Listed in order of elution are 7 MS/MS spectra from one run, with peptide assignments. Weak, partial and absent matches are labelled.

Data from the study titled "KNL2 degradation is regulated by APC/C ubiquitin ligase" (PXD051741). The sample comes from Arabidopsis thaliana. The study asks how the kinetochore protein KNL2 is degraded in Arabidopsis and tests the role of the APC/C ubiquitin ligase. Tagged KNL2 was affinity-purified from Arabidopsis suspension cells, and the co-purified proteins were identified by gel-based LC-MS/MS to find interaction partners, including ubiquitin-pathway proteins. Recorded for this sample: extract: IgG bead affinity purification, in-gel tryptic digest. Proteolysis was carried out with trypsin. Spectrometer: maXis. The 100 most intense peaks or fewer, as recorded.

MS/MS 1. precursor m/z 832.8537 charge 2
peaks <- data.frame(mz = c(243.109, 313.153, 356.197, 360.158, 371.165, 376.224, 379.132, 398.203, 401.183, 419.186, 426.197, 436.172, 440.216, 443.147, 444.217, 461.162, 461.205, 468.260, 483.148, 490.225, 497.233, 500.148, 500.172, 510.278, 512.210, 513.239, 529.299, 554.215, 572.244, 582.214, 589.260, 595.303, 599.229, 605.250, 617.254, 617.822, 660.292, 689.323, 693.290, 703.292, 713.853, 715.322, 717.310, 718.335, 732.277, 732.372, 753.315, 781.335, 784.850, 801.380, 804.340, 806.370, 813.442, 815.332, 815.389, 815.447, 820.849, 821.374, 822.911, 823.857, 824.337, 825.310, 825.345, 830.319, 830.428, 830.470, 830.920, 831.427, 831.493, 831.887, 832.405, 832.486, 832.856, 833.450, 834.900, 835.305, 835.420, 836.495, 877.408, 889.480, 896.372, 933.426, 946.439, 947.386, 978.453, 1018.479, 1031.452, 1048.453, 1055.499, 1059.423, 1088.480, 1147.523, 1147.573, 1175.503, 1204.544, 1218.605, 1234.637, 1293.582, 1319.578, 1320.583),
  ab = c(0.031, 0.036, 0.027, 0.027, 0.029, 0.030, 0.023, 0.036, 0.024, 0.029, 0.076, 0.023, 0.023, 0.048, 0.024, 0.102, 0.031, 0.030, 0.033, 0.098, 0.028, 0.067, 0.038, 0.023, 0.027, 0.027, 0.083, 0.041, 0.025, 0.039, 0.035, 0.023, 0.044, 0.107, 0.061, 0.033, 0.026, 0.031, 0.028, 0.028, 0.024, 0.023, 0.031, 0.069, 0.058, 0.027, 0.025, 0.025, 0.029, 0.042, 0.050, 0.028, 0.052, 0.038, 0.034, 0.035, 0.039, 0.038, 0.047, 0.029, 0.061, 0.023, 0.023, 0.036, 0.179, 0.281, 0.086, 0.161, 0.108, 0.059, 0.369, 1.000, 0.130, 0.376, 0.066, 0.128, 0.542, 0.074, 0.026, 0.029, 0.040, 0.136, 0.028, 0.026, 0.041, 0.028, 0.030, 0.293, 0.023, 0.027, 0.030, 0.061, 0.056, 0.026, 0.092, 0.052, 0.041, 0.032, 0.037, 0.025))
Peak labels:
y3 +EDR 419.186
y4 +A 490.225
y5 +D 605.250
y6 +L 718.335
y8 +TN 933.426
y9 +D 1048.453
y10 +V 1147.523
y11 +G 1204.544
y12 +N[Deamidated] 1319.578
y12^2+ 660.292
y13^2+ +N 717.310
b5 461.162
b7 +GV 617.254
b8 +D 732.277
b10 +TN 947.386
b12 +LD 1175.503
y3-H2O 401.183
b5-H2O 443.147
b6-H2O 500.172
b9-H2O 815.332
a7 589.260
prec-H2O^2+ 823.857
prec-NH3^2+ 824.337
prec^2+ 832.856
y12 13C 1320.583
Proposed sequence: SGSNN[Deamidated]GVDTNLDAEDR (98%)
Modifications: deamidation on N5
Precursor error: +0.4 ppm
Matched intensity: 23%
Neutral mass: 1663.693 Da

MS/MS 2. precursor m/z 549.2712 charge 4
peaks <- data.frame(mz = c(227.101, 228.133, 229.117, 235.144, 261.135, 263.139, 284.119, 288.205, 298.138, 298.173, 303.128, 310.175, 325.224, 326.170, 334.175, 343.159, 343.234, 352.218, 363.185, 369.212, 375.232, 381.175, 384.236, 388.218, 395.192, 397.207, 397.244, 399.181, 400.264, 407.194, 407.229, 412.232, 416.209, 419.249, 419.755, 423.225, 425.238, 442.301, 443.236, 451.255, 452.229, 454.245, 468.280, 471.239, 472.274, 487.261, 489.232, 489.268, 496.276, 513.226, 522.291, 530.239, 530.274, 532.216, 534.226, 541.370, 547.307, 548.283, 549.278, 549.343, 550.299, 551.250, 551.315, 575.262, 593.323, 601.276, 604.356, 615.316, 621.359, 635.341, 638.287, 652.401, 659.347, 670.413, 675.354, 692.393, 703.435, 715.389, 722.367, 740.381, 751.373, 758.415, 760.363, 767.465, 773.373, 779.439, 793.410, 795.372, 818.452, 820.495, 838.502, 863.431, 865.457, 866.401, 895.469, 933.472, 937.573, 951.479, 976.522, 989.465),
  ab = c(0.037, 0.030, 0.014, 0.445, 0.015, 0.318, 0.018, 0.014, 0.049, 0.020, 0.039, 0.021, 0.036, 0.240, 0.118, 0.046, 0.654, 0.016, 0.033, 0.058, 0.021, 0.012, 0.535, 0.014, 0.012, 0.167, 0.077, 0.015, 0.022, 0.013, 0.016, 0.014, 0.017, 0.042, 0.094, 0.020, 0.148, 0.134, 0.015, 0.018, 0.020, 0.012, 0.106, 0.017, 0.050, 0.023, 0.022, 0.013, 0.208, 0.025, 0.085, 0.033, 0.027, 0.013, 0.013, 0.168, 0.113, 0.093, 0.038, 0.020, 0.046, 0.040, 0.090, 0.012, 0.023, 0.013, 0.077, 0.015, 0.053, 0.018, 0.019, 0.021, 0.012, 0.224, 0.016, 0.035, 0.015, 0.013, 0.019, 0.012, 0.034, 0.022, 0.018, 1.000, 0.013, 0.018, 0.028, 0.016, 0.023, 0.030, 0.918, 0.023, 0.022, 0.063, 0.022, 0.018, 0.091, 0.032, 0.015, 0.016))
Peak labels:
y3 +KPR 400.264
y5 +GF 604.356
y6 +V 703.435
y6^2+ 352.218
y6^3+ 235.144
y7 +D 818.452
y8 +D 933.472
b2 +LN 228.133
b3 +D 343.159
b8-H2O^2+ 443.236
Proposed sequence: LNDVARPHNEDDDVGFKPR (30%)
Neutral mass: 2193.056 Da

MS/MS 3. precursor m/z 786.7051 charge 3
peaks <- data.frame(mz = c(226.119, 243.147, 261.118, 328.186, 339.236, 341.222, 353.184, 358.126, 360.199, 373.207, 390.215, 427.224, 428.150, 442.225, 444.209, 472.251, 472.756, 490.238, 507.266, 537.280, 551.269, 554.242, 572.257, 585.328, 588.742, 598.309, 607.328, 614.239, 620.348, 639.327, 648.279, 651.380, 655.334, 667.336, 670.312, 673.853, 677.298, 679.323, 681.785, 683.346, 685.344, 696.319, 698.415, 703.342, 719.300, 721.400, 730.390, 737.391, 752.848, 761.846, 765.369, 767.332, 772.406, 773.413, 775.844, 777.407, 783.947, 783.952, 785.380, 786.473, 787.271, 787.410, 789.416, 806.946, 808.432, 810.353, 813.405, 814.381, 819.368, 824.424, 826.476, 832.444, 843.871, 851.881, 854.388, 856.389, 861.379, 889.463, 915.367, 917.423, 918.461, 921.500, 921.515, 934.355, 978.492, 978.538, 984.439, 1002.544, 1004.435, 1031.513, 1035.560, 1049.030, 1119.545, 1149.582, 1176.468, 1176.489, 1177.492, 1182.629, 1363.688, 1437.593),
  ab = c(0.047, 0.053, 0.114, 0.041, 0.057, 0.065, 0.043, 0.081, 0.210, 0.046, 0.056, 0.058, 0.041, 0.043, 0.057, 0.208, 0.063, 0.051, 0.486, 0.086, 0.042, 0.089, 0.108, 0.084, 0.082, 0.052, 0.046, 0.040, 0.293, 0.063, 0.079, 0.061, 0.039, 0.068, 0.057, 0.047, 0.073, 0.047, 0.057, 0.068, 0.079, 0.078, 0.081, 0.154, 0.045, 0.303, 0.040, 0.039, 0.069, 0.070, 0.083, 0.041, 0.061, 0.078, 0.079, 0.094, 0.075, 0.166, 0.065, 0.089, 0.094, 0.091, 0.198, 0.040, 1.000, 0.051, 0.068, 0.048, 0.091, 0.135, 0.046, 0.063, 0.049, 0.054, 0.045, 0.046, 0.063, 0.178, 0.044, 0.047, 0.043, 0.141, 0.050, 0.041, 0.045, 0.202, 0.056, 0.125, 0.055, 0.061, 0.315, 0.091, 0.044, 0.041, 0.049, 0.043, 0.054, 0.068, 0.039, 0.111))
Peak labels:
y3 +ANR 360.199
y4 +F 507.266
y5 +L 620.348
y6 +T 721.400
y7 +S 808.432
y8 +L 921.515
y9 +G 978.538
y10 +G 1035.560
y11 +F 1182.629
b3 +FNK 390.215
b6 +PSE 703.342
b9 +N[Deamidated]GE 1004.435
b11 +GD 1176.489
b11^2+ 588.742
b14 +FGG 1437.593
b14^2+ 719.300
b15^2+ +L 775.844
y4-NH3 490.238
b13-H2O^2+ 681.785
b15-NH3^2+ 767.332
b16-H2O^2+ 810.353
b17-NH3^2+ 861.379
b18-H2O^2+ 917.423
int(NK) 243.147
b11 13C 1177.492
Proposed sequence: FNKPSEN[Deamidated]GEGDFGGLSTLFANR (90%)
Modifications: deamidation on N7
Precursor error: +0.5 ppm
Matched intensity: 43%
Neutral mass: 2357.093 Da

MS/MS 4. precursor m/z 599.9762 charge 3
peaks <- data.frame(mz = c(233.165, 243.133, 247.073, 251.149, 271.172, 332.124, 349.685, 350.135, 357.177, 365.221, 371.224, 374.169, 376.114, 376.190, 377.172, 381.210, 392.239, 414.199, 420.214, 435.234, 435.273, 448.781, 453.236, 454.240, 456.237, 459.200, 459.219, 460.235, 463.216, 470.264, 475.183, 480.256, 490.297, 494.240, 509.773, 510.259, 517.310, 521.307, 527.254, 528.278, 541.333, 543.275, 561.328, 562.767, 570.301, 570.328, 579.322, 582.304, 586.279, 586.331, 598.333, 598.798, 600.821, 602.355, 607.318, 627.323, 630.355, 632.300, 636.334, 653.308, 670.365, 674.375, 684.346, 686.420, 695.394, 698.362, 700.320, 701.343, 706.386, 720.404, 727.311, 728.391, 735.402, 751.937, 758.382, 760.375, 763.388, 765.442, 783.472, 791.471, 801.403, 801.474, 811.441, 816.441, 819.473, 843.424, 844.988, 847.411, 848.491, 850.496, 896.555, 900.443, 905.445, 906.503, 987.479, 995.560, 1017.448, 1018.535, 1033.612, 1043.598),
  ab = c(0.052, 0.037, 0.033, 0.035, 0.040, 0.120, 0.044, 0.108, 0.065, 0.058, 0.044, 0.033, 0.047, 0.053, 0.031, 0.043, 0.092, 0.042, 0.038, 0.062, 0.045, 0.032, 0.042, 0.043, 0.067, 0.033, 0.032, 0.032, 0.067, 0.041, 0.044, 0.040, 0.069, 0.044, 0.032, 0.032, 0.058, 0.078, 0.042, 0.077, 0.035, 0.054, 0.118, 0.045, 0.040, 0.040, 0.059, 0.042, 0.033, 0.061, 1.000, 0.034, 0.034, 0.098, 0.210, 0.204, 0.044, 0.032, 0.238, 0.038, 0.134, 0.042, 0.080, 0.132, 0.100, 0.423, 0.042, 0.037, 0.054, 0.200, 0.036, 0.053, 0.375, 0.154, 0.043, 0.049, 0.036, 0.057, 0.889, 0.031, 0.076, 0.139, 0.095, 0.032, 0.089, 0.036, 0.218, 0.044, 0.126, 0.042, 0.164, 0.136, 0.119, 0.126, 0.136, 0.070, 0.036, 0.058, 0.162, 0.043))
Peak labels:
y3 +YAK 381.210
y4 +F 528.278
y6 +SL 728.391
y7 +D 843.424
y8 +G 900.443
y9 +S 987.479
y9^2+ 494.240
b4 480.256
b5 +F 627.323
b6 +A 698.362
b6^2+ 349.685
b7 +L 811.441
b10-NH3^2+ 527.254
a6 670.365
Proposed sequence: [Delta:H(2)C(2)]-ERPAFALSGDSLFYAK (30%)
Neutral mass: 1796.907 Da

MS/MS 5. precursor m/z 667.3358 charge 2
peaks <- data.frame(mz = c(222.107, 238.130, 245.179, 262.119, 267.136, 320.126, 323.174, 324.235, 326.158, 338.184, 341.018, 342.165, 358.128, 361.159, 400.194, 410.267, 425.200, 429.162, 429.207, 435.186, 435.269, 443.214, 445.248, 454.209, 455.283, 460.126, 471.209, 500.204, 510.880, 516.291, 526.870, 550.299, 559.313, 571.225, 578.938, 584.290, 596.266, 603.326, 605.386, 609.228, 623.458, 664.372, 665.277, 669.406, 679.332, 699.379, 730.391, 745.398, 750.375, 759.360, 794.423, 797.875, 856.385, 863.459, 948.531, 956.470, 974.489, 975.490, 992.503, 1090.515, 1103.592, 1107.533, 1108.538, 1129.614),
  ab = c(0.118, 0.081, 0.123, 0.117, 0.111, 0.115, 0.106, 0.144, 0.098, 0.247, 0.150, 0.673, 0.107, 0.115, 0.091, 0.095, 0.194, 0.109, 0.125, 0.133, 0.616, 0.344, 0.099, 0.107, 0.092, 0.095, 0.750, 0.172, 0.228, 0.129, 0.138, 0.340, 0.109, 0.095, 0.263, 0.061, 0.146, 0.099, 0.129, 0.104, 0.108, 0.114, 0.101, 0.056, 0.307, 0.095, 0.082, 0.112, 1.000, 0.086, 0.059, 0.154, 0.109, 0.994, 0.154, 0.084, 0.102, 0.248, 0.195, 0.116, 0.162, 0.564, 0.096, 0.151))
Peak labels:
y3 +LFR 435.269
y4 +D 550.299
y5 +E 679.332
y6 +A 750.375
y7 +L 863.459
y8 +E 992.503
y9 +D 1107.533
b3 +[Delta:H(2)C(2)]-LSD 342.165
b4 +E 471.209
b5 +L 584.290
y8-H2O 974.489
y8-NH3 975.490
y9-NH3 1090.515
a4 443.214
y9 13C 1108.538
Proposed sequence: [Delta:H(2)C(2)]-LSDELAEDLFR (90%)
Modifications: an acetaldehyde adduct on the N-terminus
Precursor error: +0.7 ppm
Matched intensity: 52%
Neutral mass: 1332.657 Da

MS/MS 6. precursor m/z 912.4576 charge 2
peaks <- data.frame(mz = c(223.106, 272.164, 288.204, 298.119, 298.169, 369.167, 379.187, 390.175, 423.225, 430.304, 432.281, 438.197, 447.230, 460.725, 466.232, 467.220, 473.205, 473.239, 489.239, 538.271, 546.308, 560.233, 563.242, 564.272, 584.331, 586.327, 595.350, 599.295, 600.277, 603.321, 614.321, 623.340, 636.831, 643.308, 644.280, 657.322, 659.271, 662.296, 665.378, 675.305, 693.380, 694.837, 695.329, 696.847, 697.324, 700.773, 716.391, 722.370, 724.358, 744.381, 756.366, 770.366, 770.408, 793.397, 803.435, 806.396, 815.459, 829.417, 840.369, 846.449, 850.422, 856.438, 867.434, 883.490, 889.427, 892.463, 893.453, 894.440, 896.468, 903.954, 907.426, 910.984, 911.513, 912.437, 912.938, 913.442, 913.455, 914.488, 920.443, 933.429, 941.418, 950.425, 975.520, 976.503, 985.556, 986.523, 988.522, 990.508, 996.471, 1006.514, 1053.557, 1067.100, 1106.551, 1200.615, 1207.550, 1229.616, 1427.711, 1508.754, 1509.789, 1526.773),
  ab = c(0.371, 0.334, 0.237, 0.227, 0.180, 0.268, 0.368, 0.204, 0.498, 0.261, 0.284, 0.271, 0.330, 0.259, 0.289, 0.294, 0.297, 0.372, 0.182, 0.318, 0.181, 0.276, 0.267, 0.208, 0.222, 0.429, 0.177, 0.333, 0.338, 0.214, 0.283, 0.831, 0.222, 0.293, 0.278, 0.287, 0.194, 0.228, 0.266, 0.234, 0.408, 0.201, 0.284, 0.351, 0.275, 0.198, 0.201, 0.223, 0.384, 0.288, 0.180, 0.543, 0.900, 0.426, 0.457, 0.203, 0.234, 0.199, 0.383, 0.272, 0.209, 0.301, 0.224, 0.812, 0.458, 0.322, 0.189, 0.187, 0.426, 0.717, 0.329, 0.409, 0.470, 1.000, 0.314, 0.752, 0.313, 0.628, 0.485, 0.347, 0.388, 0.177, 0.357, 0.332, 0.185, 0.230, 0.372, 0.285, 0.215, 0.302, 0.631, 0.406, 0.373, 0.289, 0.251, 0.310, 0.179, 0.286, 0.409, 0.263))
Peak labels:
y2 +GF 223.106
y5 +SVG 466.232
y9 840.369
y10 +T 941.418
b6 623.340
b7 +F 770.408
b8 +L 883.490
b11 +TSE 1200.615
b10-H2O 1053.557
b14-H2O 1427.711
b15-H2O 1526.773
prec-NH3^2+ 903.954
int(PDPI) 423.225
int(DPIF) 473.239
Proposed sequence: ISPDPIFLTSEASSVGGF (90%)
Modifications: none
Precursor error: +1.0 ppm
Matched intensity: 21%
Neutral mass: 1822.901 Da

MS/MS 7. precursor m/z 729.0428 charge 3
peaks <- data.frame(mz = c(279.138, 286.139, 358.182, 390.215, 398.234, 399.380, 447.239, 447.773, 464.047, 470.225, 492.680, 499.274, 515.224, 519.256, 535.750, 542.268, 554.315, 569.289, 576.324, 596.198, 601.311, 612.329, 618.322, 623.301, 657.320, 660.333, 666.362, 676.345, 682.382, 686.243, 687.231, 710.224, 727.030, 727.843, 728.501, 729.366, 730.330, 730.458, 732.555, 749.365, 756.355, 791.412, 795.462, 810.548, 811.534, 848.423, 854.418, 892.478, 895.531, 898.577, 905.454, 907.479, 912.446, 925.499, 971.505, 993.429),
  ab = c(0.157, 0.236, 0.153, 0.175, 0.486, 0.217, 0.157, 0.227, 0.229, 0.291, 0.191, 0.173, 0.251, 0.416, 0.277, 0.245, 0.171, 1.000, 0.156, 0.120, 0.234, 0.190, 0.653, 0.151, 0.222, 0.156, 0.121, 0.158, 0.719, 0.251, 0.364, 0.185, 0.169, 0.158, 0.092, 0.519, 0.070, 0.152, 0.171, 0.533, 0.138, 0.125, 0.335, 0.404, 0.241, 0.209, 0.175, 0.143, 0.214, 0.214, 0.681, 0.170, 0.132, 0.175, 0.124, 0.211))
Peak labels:
y4 519.256
y5 +V 618.322
y6 +M 749.365
y7 +V 848.423
y8 +G 905.454
b5 470.225
b6 +V 569.289
b7 +L 682.382
b8 +I 795.462
int(VDA) 286.139
Proposed sequence: [Acetyl]-LADGAVLIVDAAEGVMVNTER (35%)
Neutral mass: 2184.107 Da